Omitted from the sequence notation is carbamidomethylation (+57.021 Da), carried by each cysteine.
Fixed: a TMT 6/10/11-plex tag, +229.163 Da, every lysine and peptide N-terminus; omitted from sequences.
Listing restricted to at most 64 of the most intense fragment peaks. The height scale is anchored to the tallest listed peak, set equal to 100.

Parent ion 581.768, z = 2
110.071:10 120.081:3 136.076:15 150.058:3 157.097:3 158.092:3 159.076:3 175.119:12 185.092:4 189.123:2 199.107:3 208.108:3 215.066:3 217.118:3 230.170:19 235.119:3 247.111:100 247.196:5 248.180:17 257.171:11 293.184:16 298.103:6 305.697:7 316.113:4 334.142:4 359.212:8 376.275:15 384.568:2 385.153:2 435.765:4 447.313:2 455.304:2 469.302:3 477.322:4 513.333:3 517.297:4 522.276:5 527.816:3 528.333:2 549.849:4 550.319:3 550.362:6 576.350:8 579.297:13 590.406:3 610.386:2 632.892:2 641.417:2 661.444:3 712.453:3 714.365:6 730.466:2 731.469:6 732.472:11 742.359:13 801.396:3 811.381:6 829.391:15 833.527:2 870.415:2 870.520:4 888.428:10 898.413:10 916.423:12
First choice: EYGYSSPM (very high)
Formula: C49[13C]4H76N9[15N]O17S
Explained intensity: 52%
Bonds covered: 7 of 7
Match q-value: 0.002
Taxon: Oceanidesulfovibrio marinus
Measured neutral mass: 1161.521 Da
Order not shown by the fragments: none
Peak assignments:
imm Y 136.08
y1 150.06
int SP-CO 157.10
int SP 185.09
tag ion 230.17
y2 247.11
y3 334.14
b1 359.21
b2 522.28
b3 579.30
a4 714.37
b4 742.36
a5 801.40
b5-H2O 811.38
b5 829.39
a6 888.43
b6-H2O 898.41
b6 916.42

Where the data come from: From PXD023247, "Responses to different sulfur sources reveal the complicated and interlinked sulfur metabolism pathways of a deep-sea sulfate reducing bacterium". The sample derives from Oceanidesulfovibrio marinus. Sample details: run type: fraction series; strain: CS1; material: cells. Protein cleavage by trypsin. The peptide ions were fragmented by HCD; the mass spectrometer was Q Exactive Plus.